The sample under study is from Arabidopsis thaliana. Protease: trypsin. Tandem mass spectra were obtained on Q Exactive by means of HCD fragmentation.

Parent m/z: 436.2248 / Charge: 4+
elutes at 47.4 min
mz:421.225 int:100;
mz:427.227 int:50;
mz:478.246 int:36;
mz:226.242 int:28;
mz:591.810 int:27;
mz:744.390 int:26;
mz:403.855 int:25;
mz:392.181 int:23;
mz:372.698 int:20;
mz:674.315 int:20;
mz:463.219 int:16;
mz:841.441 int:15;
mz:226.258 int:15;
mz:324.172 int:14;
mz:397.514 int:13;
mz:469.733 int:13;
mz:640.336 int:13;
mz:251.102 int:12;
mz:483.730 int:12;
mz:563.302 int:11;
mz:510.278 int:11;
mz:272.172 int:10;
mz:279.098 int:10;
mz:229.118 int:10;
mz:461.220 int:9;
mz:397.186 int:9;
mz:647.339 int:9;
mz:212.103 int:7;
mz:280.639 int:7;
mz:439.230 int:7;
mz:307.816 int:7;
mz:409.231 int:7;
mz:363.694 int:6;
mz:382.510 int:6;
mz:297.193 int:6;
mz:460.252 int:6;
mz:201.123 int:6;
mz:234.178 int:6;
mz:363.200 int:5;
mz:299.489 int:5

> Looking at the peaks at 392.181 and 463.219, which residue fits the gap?
It works out to 71.038, which fits alanine (A) (residue mass 71.037).

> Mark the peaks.
272.172: y2 | 409.231: y3 | 510.278: y4 | 647.339: y5 | 324.172: y5(2+) | 744.390: y6 | 372.698: y6(2+) | 841.441: y7 | 421.225: y7(2+) | 478.246: y8(2+) | 563.302: y10(2+) | 591.810: y11(2+) | 640.336: y12(2+) | 427.227: y12(3+) | 229.118: b2 | 392.181: b3 | 463.219: b4 | 674.315: b7 | 363.694: y6-18(2+) | 469.733: y8-17(2+) | 201.123: a2 | 212.103: int. NP | 251.102: int. DY-28 | 279.098: int. DY | 439.230: int. PGGLN

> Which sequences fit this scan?
1. IDYAPGGLNPPHTHPR [very strong, 99%]

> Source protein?
Germin-like protein subfamily 2 member 1 (GLP4, P94014), residues 98 to 113; the same sequence is also encoded elsewhere (other genes: 8).

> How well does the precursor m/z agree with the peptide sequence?
From the calculated m/z, 436.2247, an error of +0.3 ppm follows.